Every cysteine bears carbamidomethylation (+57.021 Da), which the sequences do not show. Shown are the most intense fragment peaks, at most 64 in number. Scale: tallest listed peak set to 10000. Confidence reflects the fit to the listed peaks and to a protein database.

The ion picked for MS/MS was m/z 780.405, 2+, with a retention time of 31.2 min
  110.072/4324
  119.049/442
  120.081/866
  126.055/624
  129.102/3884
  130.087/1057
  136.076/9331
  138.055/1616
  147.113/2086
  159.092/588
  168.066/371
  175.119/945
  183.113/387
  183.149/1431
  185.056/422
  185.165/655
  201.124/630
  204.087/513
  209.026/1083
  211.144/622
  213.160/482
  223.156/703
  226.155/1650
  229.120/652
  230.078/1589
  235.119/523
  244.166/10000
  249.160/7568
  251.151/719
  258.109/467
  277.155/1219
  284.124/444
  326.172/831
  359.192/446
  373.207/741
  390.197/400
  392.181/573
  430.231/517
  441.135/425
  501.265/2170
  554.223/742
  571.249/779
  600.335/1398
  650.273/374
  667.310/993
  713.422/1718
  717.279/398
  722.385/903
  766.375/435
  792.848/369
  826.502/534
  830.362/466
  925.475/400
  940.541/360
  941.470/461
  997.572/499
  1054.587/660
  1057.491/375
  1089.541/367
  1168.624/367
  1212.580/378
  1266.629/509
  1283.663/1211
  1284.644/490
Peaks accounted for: 147.113 (y1 +K), 244.166 (y2 +P), 359.192 (y3 +D), 430.231 (y4 +A), 501.265 (y5 +A), 600.335 (y6 +V), 713.422 (y7 +L), 826.502 (y8 +I), 940.541 (y9 +N), 997.572 (y10 +G), 1054.587 (y11 +G), 1168.624 (y12 +N), 1283.663 (y13 +D), 277.155 (b2 +YI), 392.181 (b3 +D), 129.102 (y1-18), 130.087 (y1-17), 226.155 (y2-18), 1266.629 (y13-17), 717.279 (b7-17), 830.362 (b8-17), 249.160 (a2), 185.165 (int(LV-28)), 201.124 (int(ID-28)), 213.160 (int(LV)), 229.120 (int(ID)), 230.078 (int(DN)), 258.109 (int(AAD)), 284.124 (int(ADP)), 136.076 (Imm-Y)
Rank 1: YIDNGGNILVAADPK, 99%
Mods: none; Elemental formula: C69H110N18O23; Theoretical neutral mass: 1558.7991 Da; Cleavages seen: 13 of 14; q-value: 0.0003; Observed mass: 1558.795 Da

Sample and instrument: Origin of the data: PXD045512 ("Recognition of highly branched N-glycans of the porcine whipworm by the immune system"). The sample was obtained from Trichuris suis. Digested with trypsin. Which instrument? Q Exactive.